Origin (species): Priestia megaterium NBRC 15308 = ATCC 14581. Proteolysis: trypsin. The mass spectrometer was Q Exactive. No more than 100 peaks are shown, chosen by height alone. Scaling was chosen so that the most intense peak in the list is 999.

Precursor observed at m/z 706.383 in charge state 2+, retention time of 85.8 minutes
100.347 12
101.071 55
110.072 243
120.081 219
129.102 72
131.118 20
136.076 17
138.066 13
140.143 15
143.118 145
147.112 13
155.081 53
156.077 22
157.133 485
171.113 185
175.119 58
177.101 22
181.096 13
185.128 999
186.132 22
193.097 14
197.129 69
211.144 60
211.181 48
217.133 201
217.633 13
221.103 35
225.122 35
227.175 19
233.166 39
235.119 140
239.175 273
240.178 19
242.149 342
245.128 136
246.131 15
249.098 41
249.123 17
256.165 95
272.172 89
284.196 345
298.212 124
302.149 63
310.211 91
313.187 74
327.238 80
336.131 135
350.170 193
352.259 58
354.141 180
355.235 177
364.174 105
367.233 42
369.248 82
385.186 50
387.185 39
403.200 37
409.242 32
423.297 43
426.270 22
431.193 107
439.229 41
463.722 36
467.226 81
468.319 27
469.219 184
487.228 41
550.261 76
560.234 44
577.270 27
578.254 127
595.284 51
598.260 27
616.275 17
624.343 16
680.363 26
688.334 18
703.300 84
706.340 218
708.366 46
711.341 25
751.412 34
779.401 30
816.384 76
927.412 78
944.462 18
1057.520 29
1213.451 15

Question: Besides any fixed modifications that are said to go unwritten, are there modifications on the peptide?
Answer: No, none.

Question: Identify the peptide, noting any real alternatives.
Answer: LAVALQLSEHPFS, probability 0.99

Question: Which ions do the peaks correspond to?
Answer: 101.07 immonium Q, 110.07 immonium H, 120.08 immonium F, 143.12 int(AV-28), 157.13 a2, 171.11 int(AV), 185.13 b2, 186.13 b2 iso1, 217.13 int(PF-28), 235.12 int(HP), 242.15 int(LQ), 245.13 int(PF), 246.13 int(PF) iso1, 284.20 b3, 313.19 int(ALQ), 327.24 a4, 336.13 int(SEH-18), 350.17 y3, 354.14 int(SEH), 355.24 b4, 426.27 int(ALQL), 463.72 y8-18^2, 467.23 int(LSEH), 468.32 b5, 469.22 y4-18, 487.23 y4, 598.26 y5-18, 616.28 y5, 703.30 y6, 816.38 y7, 927.41 y8-17, 944.46 y8, 1057.52 y9

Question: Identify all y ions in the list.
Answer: y3, y4, y5, y6, y7, y8 and y9.

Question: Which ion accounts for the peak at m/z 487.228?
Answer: m/z 487.228, ion y4, the last 4 residues (HPFS), charge 1+.

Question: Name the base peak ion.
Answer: At m/z 185.128: b2, corresponding to the first 2 residues (LA), charge 1+.